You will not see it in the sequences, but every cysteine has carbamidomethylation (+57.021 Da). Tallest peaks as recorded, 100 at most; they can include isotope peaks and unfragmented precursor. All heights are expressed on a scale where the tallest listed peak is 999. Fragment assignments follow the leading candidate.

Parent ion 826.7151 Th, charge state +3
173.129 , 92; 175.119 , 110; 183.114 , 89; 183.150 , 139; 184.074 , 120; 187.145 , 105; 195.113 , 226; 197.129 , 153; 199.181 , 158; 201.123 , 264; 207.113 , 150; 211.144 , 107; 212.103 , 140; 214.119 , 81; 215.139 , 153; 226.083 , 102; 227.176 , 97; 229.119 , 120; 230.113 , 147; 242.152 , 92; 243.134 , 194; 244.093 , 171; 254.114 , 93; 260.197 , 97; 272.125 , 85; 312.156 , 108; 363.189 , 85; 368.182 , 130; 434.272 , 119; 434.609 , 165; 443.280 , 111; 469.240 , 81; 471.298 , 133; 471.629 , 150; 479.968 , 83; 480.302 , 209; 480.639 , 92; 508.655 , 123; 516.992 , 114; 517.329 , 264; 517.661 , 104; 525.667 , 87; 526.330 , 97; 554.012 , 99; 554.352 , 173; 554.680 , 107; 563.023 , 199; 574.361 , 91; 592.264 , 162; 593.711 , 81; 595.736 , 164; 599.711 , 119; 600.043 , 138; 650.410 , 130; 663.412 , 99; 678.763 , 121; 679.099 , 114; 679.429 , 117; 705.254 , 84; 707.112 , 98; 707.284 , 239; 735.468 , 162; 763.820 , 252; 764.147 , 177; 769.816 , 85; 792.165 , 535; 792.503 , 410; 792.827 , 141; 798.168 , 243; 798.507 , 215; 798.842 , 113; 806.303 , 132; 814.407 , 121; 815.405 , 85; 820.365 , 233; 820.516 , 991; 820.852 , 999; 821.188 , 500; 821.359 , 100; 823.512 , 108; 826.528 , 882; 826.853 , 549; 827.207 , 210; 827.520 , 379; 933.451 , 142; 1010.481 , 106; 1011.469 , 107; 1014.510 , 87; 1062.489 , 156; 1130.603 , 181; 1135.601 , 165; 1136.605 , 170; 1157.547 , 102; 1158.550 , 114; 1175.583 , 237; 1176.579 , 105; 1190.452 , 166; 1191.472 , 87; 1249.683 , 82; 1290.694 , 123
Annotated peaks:
y_3 363.19
y_5 592.26
b_6 705.25
y_6 707.28
y_7 820.37
y_8 933.45
y_9 1062.49
y_10-NH3 1158.55
y_10 1175.58
y_10 M+1 1176.58
b_10 1190.45
Suggested sequence: M[Oxidation]AENENLENEILEILDNDSEK
Match probability: 90%
Share of listed intensity explained: 10% | Bond coverage: 9 of 20 | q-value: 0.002 | Protein match: Nucleolar protein 56 (nol-56, Q21276) | Taxon: Caenorhabditis elegans | Measured neutral mass: 2477.123 Da | Stretches of unproven order: M1-N6, L7-E10, N17-D18, S19-K21

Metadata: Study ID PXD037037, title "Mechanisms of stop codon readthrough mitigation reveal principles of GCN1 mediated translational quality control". Organisms in this study: Caenorhabditis elegans and Homo sapiens. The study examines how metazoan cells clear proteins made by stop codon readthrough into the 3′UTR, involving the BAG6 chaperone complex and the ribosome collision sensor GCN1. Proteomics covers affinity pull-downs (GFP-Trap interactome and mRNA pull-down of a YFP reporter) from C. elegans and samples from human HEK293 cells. Peptides were generated by digestion with trypsin. Fragmentation by HCD; spectra measured on Q Exactive HF.